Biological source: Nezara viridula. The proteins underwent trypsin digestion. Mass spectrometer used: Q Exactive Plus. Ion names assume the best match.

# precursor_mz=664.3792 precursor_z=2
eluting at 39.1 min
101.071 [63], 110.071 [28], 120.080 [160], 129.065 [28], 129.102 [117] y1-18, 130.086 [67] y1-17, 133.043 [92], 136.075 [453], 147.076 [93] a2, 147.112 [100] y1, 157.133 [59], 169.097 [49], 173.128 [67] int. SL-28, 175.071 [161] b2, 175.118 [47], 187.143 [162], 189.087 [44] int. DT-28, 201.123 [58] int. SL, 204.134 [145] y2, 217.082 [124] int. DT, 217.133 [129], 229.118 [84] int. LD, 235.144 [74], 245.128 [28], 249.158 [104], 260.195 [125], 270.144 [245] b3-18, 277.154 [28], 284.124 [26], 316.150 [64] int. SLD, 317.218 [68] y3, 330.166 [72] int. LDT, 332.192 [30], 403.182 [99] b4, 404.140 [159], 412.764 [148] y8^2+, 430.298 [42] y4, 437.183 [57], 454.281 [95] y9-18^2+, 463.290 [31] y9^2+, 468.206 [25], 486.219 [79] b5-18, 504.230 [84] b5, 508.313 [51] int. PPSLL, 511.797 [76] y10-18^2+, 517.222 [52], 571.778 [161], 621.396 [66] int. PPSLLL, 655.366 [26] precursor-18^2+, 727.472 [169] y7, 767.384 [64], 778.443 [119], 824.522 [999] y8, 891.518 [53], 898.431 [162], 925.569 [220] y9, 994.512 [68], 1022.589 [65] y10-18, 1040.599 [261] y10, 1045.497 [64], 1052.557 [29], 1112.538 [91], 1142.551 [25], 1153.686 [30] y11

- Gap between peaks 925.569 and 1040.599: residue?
  It works out to 115.030, which fits aspartate (D) (residue mass 115.027).

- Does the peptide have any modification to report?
  No modification to report.

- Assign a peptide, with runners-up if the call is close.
  - SSLDTPPSLLLGK [0.99]

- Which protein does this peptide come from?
  acylaminoacyl-peptidase (NEZAVI_LOCUS8066, A0A9P0MPR4), residues 404 to 416.